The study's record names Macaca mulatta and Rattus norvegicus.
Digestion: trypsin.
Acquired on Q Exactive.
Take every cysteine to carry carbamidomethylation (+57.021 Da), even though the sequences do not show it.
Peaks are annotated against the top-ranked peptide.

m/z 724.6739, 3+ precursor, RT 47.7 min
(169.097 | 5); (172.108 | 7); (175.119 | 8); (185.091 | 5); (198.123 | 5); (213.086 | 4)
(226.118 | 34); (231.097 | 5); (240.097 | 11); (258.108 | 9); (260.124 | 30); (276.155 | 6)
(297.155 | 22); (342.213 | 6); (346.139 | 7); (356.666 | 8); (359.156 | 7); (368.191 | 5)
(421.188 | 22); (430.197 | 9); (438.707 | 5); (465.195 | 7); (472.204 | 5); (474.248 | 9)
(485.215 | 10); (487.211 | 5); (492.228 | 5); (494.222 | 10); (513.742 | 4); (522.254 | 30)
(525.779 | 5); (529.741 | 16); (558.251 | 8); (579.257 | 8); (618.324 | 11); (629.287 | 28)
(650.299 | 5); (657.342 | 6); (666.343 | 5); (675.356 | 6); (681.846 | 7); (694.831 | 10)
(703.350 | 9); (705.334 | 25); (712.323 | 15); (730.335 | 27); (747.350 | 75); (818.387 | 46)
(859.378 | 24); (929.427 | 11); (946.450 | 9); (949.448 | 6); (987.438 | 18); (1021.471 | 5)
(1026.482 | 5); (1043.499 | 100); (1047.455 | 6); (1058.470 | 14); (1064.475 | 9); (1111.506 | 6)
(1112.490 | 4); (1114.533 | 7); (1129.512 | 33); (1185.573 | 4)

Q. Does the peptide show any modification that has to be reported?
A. No, nothing to report.

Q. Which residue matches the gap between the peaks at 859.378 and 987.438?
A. Gap 128.060: glutamine (Q), residue mass 128.059.

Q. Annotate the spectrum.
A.
169.097	b2-NH3
198.123	internal PQ-CO
213.086	internal TE-H2O
226.118	internal PQ
231.097	internal TE
240.097	internal EQ-H2O
258.108	internal EQ
276.155	y2
297.155	b3-H2O
356.666	b8-H2O^2
359.156	internal TEQ
368.191	internal QAAP
421.188	b9-H2O^2
430.197	b9^2
472.204	internal PASSE
485.215	b10-H2O^2
487.211	b5
492.228	y4
494.222	b10^2
513.742	y10-NH3^2
522.254	y10^2
529.741	b11^2
558.251	b6
579.257	y5
629.287	b7
650.299	y6
712.323	b8-H2O
730.335	b8
747.350	y7
818.387	y8
859.378	b9
929.427	y19^2
946.450	y9
987.438	b10
1043.499	y10
1058.470	b11
1111.506	b12-H2O
1112.490	b12-NH3
1114.533	y11
1129.512	b12
1185.573	y12

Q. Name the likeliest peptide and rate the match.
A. KGEGDAATEQAAPQAPASSEEK (prob. 0.99)

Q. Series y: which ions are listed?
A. y2, y4, y5, y6, y7, y8, y9, y10, y11, y12 and y19.